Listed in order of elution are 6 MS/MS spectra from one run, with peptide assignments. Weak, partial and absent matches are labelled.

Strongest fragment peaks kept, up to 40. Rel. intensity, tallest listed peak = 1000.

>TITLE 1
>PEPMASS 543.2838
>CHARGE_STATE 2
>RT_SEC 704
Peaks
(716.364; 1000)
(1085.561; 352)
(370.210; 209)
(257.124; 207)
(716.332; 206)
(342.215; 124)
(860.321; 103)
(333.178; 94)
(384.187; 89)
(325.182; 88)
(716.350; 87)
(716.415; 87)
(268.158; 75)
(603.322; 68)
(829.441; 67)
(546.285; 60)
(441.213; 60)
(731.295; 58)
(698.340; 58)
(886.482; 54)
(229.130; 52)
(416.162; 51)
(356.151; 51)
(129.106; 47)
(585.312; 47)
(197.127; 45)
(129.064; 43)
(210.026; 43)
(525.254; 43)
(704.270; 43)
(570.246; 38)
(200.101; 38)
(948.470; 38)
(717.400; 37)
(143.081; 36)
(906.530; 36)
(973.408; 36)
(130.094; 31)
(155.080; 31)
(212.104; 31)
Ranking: not identified

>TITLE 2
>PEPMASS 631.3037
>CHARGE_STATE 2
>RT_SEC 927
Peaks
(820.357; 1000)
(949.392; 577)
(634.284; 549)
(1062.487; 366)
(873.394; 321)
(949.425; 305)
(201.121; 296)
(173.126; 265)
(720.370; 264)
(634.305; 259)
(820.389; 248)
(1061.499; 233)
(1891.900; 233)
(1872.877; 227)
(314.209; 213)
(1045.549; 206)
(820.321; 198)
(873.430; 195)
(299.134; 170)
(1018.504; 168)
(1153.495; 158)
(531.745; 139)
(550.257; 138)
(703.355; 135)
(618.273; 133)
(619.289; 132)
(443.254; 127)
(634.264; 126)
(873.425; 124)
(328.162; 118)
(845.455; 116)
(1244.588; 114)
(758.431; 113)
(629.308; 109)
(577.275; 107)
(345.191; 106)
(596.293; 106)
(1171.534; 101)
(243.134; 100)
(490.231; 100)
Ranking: not identified

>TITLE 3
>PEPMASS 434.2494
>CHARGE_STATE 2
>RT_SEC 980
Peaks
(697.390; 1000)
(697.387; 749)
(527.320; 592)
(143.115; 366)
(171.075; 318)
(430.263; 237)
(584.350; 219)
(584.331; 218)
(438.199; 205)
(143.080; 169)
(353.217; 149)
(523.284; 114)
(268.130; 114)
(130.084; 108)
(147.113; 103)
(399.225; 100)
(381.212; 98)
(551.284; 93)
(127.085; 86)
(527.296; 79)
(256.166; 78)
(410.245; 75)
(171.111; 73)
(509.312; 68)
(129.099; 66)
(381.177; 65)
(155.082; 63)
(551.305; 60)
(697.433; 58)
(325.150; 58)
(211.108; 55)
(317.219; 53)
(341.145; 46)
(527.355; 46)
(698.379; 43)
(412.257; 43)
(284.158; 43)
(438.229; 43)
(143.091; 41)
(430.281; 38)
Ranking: no confident match

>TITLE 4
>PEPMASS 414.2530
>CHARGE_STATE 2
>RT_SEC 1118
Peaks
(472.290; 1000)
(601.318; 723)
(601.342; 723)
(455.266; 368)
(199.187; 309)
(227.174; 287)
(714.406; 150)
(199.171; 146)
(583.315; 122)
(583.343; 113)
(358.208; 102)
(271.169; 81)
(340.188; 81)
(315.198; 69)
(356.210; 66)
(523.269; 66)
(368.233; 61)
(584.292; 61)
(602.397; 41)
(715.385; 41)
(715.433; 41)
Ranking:
1) LLEPLSR, probability 55%
2) something unlisted, probability 45%
Ion assignments:
ion	m/z
y4	472.290
y5	601.342
y6	714.406
b2	227.174
y3-NH3	358.208
y4-NH3	455.266
y5-H2O	583.315
y5-NH3	584.292
int LEP	340.188

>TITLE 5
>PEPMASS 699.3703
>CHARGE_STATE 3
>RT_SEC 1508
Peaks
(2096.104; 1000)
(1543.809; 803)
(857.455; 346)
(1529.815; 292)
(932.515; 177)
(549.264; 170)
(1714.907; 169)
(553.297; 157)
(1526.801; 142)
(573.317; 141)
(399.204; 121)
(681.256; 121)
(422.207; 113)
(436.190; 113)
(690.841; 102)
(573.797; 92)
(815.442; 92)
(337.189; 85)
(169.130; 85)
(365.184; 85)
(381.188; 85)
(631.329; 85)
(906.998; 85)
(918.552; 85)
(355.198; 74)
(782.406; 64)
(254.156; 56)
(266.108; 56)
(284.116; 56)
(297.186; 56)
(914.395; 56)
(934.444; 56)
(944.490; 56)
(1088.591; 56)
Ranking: unknown

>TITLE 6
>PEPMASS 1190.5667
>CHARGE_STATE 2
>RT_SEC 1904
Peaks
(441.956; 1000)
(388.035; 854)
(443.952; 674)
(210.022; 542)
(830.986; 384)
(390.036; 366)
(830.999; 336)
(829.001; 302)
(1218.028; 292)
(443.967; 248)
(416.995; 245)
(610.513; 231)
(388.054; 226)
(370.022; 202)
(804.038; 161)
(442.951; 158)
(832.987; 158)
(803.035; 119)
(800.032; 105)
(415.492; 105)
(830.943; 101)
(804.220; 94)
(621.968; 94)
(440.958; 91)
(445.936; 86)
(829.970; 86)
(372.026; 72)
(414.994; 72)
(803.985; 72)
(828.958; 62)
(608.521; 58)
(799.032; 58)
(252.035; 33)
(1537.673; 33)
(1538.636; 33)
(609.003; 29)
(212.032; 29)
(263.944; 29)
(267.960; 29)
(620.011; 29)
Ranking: none found

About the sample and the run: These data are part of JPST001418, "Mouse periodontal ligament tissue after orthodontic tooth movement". The sample was obtained from Mus musculus. The study profiles the extracellular matrix proteome of mouse molar periodontal ligament and how it changes under mechanical loading. Orthodontic tooth movement was induced with a coil spring for 14 days, the contralateral molar served as control, and the mesial (compression) and distal (tension) sides of the ligament were laser-microdissected and analysed separately. PFA-fixed, EDTA-decalcified cryosections, laser microdissection; SDS extraction, in-gel trypsin digestion; nanoLC C18 40-min gradient on TripleTOF 5600+, data-dependent acquisition, triplicate injections; Mascot search, spectral counting. Conditions of this sample: strain: C57BL/6J; material: periodontal ligament, mesial side (compression); treatment: none (contralateral control molar); time: 14 days. Digestion of the proteins employed trypsin. Instrument | TripleTOF 5600.